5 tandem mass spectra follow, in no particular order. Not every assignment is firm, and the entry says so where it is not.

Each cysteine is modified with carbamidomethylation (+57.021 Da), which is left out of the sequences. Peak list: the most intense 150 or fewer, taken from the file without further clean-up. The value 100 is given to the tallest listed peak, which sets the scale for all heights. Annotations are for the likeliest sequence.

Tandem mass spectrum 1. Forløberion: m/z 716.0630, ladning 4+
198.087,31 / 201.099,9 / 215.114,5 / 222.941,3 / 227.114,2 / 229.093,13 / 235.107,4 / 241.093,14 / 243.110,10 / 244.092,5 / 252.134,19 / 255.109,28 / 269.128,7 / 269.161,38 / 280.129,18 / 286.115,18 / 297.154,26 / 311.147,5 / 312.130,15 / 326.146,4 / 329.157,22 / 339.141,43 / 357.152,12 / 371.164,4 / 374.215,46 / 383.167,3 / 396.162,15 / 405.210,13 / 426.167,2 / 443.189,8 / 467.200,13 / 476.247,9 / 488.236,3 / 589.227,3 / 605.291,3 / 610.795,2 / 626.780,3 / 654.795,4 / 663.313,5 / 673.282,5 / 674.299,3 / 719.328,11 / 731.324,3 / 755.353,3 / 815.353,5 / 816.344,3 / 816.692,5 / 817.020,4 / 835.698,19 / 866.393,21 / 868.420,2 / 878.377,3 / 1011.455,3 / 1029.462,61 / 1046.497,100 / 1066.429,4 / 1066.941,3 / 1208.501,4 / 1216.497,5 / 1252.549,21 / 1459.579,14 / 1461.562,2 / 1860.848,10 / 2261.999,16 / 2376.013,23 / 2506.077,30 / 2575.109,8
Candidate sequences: unknown
Neutral mass: 2860.223 Da

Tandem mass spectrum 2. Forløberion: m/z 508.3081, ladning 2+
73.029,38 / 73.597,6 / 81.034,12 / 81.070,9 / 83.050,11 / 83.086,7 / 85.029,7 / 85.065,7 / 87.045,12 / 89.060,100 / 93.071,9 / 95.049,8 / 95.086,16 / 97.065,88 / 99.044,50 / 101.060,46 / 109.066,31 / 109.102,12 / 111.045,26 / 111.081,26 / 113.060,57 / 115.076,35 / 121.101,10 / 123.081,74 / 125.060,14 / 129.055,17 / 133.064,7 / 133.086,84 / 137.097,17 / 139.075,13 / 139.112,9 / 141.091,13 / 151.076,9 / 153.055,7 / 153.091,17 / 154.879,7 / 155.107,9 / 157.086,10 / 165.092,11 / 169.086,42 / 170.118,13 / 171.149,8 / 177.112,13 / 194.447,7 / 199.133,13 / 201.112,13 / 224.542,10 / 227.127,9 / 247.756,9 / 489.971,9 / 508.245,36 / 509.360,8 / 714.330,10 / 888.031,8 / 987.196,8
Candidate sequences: no peptide assigned
Neutral mass: 1014.602 Da

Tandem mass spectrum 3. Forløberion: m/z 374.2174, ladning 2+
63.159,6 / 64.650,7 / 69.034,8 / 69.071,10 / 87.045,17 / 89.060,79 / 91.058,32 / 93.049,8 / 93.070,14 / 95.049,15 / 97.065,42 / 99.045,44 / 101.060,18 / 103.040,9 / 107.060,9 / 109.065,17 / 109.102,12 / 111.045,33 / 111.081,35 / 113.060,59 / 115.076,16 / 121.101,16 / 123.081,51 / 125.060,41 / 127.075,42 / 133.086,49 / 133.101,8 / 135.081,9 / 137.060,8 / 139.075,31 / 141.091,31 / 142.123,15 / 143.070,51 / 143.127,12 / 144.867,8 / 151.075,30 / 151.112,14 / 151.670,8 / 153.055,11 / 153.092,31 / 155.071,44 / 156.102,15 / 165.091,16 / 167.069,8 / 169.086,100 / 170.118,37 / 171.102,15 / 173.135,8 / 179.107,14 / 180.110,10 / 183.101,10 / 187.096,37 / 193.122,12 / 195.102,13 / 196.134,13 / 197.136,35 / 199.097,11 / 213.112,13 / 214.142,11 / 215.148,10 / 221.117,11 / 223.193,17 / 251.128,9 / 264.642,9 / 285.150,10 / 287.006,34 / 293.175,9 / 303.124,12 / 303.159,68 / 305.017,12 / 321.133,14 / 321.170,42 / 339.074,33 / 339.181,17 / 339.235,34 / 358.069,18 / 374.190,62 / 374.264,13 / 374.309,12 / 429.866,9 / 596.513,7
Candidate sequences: unknown
Neutral mass: 746.420 Da

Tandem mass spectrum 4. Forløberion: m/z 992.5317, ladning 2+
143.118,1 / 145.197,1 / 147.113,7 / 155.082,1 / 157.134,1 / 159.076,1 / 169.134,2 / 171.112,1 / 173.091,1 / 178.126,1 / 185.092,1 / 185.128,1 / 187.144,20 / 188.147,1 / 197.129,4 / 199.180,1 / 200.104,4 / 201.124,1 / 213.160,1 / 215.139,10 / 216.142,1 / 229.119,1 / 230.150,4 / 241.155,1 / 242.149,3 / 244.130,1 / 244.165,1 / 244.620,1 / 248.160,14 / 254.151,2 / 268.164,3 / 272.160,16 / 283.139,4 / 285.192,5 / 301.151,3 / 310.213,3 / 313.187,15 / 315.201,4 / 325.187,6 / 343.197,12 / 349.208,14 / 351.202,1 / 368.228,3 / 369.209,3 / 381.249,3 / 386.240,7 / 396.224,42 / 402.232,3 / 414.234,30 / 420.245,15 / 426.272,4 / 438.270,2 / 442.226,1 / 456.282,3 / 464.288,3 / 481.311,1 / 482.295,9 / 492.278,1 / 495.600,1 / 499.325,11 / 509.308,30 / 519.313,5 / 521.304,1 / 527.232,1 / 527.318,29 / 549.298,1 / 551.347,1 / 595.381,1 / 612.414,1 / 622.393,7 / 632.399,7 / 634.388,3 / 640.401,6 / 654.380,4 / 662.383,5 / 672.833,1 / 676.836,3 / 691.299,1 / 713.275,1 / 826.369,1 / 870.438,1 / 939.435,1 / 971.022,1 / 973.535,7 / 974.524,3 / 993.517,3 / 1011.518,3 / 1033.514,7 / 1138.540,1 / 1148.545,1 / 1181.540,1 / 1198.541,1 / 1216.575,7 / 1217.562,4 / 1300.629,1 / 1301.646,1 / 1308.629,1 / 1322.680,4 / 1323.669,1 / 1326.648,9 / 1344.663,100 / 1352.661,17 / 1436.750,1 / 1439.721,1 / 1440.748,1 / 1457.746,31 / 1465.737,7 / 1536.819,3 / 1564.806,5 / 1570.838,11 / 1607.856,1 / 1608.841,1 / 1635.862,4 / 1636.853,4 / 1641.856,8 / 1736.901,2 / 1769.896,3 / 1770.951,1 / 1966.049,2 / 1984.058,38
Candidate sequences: no confident match
Neutral mass: 1983.049 Da

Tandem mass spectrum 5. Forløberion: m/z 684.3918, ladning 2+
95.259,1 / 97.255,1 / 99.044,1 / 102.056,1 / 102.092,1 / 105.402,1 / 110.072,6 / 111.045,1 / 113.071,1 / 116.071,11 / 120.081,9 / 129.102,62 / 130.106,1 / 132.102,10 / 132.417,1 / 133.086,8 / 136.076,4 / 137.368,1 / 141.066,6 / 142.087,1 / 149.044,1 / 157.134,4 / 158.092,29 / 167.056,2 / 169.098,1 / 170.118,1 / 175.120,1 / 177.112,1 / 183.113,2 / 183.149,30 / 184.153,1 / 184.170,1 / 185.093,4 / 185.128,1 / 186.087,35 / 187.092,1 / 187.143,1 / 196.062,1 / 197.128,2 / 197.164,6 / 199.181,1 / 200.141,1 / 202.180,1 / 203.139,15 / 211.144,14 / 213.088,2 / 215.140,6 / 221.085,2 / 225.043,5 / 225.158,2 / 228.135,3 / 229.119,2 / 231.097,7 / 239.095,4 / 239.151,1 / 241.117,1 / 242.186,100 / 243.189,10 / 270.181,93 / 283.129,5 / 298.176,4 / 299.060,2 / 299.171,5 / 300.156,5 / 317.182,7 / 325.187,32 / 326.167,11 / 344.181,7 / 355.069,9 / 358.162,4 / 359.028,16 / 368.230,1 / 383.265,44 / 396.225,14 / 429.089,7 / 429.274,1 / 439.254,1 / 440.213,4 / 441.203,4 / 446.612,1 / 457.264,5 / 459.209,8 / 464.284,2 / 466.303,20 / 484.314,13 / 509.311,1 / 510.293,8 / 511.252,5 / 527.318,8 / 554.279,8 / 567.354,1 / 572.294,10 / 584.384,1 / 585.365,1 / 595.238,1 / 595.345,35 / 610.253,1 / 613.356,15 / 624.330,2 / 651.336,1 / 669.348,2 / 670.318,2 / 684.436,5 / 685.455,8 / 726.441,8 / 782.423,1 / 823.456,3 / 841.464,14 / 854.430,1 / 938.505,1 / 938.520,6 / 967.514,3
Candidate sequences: not identified
Neutral mass: 1366.769 Da

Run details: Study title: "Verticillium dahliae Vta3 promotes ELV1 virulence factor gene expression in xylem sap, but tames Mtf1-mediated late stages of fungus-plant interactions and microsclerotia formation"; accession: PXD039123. Material from Verticillium dahliae JR2 was analysed. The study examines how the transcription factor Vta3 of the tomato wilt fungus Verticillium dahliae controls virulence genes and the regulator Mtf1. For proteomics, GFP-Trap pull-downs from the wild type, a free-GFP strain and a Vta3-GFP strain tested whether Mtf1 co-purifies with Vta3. Protein digestion was performed with trypsin. Instrument used: Q Exactive HF. Processing: isotope clusters collapsed and converted to charge 1; other peaks left as measured.